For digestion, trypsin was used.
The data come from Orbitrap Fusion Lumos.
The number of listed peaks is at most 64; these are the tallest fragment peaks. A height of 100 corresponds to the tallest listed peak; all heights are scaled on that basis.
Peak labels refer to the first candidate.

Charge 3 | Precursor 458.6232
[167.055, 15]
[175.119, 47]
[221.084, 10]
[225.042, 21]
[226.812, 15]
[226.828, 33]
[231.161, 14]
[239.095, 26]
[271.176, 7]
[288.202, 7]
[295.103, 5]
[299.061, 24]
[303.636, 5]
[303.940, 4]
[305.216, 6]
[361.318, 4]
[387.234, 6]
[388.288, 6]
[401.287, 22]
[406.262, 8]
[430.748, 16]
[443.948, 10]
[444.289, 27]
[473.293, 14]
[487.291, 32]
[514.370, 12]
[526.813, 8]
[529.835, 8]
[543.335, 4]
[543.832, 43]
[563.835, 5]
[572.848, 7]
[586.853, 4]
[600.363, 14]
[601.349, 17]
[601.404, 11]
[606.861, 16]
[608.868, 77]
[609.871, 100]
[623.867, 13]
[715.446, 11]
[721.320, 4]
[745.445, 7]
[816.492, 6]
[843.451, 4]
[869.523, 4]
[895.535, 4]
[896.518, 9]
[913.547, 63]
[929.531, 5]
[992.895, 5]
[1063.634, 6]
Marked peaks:
175.12 y1 +R
288.20 y2 +L
401.29 y3 +L
514.37 y4 +I
601.40 y5 +S
715.45 y6 +N
816.49 y7 +T
913.55 y8 +P
231.16 b1(2+) +[+304.2071]-R
387.23 b4(2+) +PTN
430.75 b5(2+) +S
487.29 b6(2+) +I
543.83 b7(2+) +L
271.18 y2-17
895.54 y8-18
896.52 y8-17
305.22 tag ion
Likeliest peptide: [+304.2071]-RPTNSILLR [99%]
Modifications: a TMTpro tag on the N-terminus
Formula: C54[13C]7H109N17[15N]2O16
Theoretical neutral mass: 1372.8475 Da
Mass error: +0.2 ppm
Matched intensity: 37%
Backbone bonds with an ion: 8 of 8
Peptide ends: one end was not made by the enzyme
Stretches of unproven order: none